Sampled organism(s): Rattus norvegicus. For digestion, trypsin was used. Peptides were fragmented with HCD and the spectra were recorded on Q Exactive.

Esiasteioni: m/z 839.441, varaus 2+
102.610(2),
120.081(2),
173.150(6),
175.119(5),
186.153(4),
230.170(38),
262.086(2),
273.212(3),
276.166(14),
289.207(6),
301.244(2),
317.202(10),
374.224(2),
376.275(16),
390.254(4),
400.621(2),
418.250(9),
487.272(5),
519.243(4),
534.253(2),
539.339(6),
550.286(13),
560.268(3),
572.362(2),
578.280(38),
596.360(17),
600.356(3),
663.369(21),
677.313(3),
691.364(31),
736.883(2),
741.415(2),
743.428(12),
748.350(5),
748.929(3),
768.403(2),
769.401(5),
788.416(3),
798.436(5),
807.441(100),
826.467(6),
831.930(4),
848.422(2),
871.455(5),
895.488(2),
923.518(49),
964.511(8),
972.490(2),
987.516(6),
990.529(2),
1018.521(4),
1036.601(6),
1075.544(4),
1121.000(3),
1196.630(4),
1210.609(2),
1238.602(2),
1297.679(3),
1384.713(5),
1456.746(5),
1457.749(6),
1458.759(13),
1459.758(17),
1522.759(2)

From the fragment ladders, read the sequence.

Precursor: m/z 839.441; charge: 2+; neutral mass: 1676.867 Da.

Start at 19.018 (water plus a proton) and follow the y series from the C-terminus:
y1 376.275: +357.257 = K(+229.16)
y2 539.339: +163.064 = Y
y3 596.360: +57.021 = G
y4 743.428: +147.068 = F
y6 987.516: +244.088 = possibly D + E, or M(+15.99) + P
Last y ion to whole peptide (MH+): 690.36 = a gap, not read here

Take a proton (1.007) as the start and read the b series from the N-terminus:
b1 317.202: +316.195 = S with the terminal +229.16
b2 418.250: +101.048 = T
b3 578.280: +160.030 = C(+57.02)
b4 691.364: +113.084 = L/I
b5 788.416: +97.052 = P

b 788.416 plus y 743.428 differs from the neutral mass plus two protons by 147.04 = M(+15.99)

Calculated mass 1676.867 Da; matched peptide [TMT6plex]-STC[Carbamidomethyl]LPM[Oxidation]FGYK[TMT6plex]. Telling L from I takes more than these masses.

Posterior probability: 0.99
Ion assignments: 120.081: Imm-F; 230.170: cleaved tag; 289.207: a1; 317.202: b1; 376.275: y1; 390.254: a2; 418.250: b2; 539.339: y2; 550.286: a3; 560.268: b3-H2O; 578.280: b3; 596.360: y3; 663.369: a4; 691.364: b4; 743.428: y4; 788.416: b5; 807.441: precursor-CH4SO++; 826.467: y5-CH4SO; 871.455: b6-CH4SO; 923.518: y6-CH4SO; 987.516: y6; 1018.521: b7-CH4SO; 1036.601: y7-CH4SO; 1075.544: b8-CH4SO; 1196.630: y8-CH4SO; 1238.602: b9-CH4SO; 1297.679: y9-CH4SO